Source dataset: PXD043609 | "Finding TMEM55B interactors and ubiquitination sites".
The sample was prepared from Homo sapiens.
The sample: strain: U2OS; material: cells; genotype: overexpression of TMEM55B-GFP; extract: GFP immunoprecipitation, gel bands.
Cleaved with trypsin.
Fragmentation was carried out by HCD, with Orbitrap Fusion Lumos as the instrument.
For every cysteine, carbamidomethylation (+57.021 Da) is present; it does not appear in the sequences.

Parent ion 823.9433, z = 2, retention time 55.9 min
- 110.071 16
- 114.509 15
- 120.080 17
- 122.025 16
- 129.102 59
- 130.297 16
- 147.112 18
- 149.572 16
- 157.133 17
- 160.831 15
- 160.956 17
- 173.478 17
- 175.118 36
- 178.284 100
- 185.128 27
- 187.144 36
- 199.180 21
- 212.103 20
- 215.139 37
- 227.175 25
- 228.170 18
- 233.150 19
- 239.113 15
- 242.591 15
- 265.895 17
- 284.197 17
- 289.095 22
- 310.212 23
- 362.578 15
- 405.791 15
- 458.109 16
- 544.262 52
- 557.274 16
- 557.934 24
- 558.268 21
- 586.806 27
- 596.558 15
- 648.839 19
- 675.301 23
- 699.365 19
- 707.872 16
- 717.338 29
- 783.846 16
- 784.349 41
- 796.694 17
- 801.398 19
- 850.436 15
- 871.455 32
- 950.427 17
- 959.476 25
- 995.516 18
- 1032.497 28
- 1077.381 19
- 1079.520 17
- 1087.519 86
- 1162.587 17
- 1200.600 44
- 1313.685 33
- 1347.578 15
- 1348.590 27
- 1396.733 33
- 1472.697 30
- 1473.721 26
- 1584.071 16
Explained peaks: 233.150 (y2 +IT), 185.128 (b2 +AL), 284.197 (b3 +V), 1087.519 (b10), 544.262 (b10²⁺), 1200.600 (b11 +I), 1313.685 (b12 +I), 707.872 (b13²⁺ +T), 215.139 (y2-H2O), 648.839 (b12-NH3²⁺), 1396.733 (b13-H2O), 157.133 (a2)
Top hit: ALVKENGSCQIITIT
Est. probability: 0.99
PTMs: only the fixed ones
Formula: C70H123N19O24S
Monoisotopic mass: 1645.8709 Da
Explained intensity: 25%
Backbone bonds with an ion: 6 of 14
Source protein: Polyamine-transporting ATPase 13A3 (ATP13A3, Q9H7F0)
Organism: Homo sapiens
Order not fixed by the main ion series: A1-L2, K4-Q10, I14-T15